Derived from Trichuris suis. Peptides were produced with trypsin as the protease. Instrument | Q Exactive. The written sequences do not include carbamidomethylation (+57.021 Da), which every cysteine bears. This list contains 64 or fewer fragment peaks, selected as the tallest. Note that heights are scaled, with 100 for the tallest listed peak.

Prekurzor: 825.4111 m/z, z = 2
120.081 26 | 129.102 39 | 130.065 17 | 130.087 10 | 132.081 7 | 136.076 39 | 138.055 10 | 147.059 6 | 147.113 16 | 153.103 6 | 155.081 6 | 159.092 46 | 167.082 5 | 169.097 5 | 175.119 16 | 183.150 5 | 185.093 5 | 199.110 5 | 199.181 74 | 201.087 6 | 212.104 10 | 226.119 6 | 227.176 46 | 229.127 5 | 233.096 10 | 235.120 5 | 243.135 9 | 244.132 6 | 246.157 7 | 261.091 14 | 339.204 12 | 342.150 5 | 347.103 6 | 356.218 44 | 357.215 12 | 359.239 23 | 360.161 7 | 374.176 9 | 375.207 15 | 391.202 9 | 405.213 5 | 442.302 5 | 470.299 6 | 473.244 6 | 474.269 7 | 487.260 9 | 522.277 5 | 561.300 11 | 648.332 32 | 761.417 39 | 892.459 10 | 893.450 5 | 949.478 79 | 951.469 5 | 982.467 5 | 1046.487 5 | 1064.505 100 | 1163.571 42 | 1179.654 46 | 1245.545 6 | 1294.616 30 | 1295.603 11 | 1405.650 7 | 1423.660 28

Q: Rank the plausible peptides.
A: LIEMVDGMLSSDIAR
Confidence: good, 90%
Other possibilities: none in contention

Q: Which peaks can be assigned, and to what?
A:
1064.505 y10
949.478 y9
199.181 a2
227.176 b2
356.218 b3
1163.571 y11
761.417 y7
648.332 y6
1294.616 y12
1423.660 y13
359.239 y3
175.119 y1
261.091 internal EM
561.300 y5
233.096 internal EM-CO
892.459 y8
487.260 b4
243.135 internal IE
374.176 internal IEM
1405.650 y13-H2O
246.157 y2
474.269 y4
360.161 internal EMV
473.244 internal IEMV
342.150 internal EMV-H2O
1046.487 y10-H2O
229.127 y2-NH3